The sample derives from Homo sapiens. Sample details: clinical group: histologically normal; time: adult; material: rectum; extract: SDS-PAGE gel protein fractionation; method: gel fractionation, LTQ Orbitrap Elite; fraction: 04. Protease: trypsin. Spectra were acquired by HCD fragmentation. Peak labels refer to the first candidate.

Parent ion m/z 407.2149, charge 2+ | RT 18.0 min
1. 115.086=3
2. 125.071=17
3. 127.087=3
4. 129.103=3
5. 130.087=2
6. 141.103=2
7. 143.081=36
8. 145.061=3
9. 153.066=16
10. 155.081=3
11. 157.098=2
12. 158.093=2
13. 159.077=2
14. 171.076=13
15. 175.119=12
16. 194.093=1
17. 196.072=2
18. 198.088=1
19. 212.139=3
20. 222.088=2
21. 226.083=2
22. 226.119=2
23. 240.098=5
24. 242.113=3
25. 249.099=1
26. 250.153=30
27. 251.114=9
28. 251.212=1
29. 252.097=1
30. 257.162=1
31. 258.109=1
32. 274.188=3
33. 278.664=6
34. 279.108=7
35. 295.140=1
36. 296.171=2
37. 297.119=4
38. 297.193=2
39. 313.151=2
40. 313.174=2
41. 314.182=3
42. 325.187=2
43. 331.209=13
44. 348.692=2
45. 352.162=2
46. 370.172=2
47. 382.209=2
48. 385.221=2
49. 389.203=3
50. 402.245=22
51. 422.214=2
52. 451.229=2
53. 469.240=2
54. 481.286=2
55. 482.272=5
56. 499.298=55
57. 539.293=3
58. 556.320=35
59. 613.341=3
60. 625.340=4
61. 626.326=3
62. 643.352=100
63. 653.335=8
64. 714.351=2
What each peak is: 175.119 is y1, 274.188 is y2, 331.209 is y3, 402.245 is y4, 499.298 is y5, 250.153 is y5²⁺, 556.320 is y6, 278.664 is y6²⁺, 643.352 is y7, 171.076 is b2, 258.109 is b3, 158.093 is y1-NH3, 257.162 is y2-NH3, 314.182 is y3-NH3, 385.221 is y4-NH3, 482.272 is y5-NH3, 539.293 is y6-NH3, 625.340 is y7-H2O, 626.326 is y7-NH3, 313.174 is y7-H2O²⁺, 348.692 is y8-H2O²⁺, 153.066 is b2-H2O, 240.098 is b3-H2O, 297.119 is b4-H2O, 143.081 is a2, 127.087 is int. GP-CO, 129.103 is int. GV-CO, 145.061 is int. SG, 155.081 is int. GP, 157.098 is int. GV, 159.077 is int. AS, 226.119 is int. GPA, 242.113 is int. SGP, 313.151 is int. ASGP, 325.187 is int. PAGV
Suggested sequence: (+42.01)-GASGPAGVR
Probability correct: 0.99
Could also be: -
Modified residues: acetylation on the N-terminus
Chemical formula: C33H56N12O12
Calculated mass: 812.4141 Da
Matched intensity: 82%
Organism: Homo sapiens
Neutral mass: 812.415 Da